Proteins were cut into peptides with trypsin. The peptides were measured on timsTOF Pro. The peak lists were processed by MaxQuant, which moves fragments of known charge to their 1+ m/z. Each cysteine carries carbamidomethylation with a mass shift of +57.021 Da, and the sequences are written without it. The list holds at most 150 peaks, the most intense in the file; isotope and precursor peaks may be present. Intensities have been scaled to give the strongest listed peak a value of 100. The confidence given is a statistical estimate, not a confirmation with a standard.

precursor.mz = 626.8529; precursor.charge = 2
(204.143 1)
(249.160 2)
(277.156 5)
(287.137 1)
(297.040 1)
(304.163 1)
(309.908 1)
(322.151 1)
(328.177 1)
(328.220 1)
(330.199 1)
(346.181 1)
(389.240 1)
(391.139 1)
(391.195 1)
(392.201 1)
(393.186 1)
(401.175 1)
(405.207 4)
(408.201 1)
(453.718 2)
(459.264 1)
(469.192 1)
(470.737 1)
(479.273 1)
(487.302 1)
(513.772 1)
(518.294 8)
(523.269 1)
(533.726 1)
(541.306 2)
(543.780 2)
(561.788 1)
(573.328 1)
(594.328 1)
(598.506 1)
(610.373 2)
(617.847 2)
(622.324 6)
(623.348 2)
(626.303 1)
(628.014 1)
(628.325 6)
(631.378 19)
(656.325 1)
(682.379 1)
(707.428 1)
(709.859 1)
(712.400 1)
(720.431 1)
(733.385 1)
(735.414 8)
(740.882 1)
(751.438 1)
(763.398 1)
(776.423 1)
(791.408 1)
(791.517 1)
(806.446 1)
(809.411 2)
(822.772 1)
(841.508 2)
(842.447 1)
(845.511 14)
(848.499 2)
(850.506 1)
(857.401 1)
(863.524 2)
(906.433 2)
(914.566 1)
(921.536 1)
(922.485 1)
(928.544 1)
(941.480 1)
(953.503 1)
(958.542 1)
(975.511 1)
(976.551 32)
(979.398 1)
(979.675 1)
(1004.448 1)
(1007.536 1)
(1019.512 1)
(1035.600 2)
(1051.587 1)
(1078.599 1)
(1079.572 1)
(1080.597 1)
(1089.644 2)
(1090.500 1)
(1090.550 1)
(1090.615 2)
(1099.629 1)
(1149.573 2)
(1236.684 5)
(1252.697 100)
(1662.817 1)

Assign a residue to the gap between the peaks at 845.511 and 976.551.
Spacing 131.040 -> methionine (M), residue mass 131.040.

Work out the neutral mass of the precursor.
1251.691 Da; that is (m/z − 1.00728) times 2.

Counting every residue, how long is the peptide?
It contains 9 residues.

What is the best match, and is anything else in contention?
YLMK[hydroxyisobutyryl]ILTER [90%]

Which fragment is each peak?
1252.697 parent, 976.551 y7, 631.378 y5, 845.511 y6, 735.414 b5, 518.294 y4, 622.324 b4, 277.156 b2, 405.207 y3, 848.499 b6, 617.847 parent-H2O 2+, 1089.644 y8, 249.160 a2, 459.264 internal LMK[hydroxyisobutyryl], 304.163 y2, 346.181 internal MK[hydroxyisobutyryl], 958.542 y7-H2O, 1078.599 b8, 408.201 b3, 287.137 y2-NH3

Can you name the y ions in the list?
y2, y3, y4, y5, y6, y7 and y8.

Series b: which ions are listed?
b2, b3, b4, b5, b6 and b8.